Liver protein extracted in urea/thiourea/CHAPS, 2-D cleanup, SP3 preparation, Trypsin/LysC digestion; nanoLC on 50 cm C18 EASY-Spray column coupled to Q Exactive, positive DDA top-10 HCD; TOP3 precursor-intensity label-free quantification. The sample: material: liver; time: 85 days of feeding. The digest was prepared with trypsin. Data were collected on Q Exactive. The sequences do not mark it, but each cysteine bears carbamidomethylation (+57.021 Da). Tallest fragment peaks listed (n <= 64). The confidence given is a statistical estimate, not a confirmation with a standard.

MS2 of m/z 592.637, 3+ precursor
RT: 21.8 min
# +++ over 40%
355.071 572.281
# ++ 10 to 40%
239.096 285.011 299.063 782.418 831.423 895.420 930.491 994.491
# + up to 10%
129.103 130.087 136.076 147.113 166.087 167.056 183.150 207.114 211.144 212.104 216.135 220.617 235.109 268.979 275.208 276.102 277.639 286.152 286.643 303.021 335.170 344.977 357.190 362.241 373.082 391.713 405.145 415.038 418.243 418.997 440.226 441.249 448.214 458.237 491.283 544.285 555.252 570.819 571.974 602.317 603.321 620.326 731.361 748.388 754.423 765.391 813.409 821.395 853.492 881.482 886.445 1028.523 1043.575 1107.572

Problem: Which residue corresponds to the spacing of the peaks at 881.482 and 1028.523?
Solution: The gap is 147.041, which matches methionine (M) with oxidation, residue mass 147.035.

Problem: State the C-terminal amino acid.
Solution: That is lysine (K).

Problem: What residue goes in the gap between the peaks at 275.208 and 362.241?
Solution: Taking the difference yields 87.033, in agreement with serine (S), residue mass 87.032.

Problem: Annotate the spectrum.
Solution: y1 = 147.113 | y2 = 275.208 | y3 = 362.241 | y4 = 491.283 | y5 = 620.326 | y6 = 748.388 | y7 = 895.420 | y7++ = 448.214 | y8 = 994.491 | y9 = 1107.572 | b2 = 286.152 | b3 = 357.190 | b4 = 458.237 | b5 = 572.281 | b5++ = 286.643 | b6++ = 335.170 | b7 = 782.418 | b7++ = 391.713 | b8 = 881.482 | b8++ = 441.249 | b9 = 1028.523 | y1-H2O = 129.103 | y1-NH3 = 130.087 | y5-H2O = 602.317 | y6-NH3 = 731.361 | y7-CH4SO = 831.423 | y8-CH4SO = 930.491 | y9-CH4SO = 1043.575 | b4-H2O = 440.226 | b4-H2O++ = 220.617 | b5-NH3 = 555.252 | b5-H2O++ = 277.639 | b7-NH3 = 765.391 | a5 = 544.285 | a7 = 754.423 | a8 = 853.492 | internal PL-CO = 183.150 | internal PL = 211.144 | internal NP = 212.104 | internal SK = 216.135 | internal M[Oxidation]Q = 276.102 | internal M[Oxidation]QE = 405.145

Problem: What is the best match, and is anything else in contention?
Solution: REATNPLVM[Oxidation]QEESKK (confidence 99%)

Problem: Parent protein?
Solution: Protein disulfide-isomerase (pdia3, A0A8C4DMZ4), residues 479 to 493; the same sequence is also encoded elsewhere (other genes: 1).

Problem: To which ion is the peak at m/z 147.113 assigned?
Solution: The peak at m/z 147.113 is assigned to y1, which represents the last residue (K), charge 1+.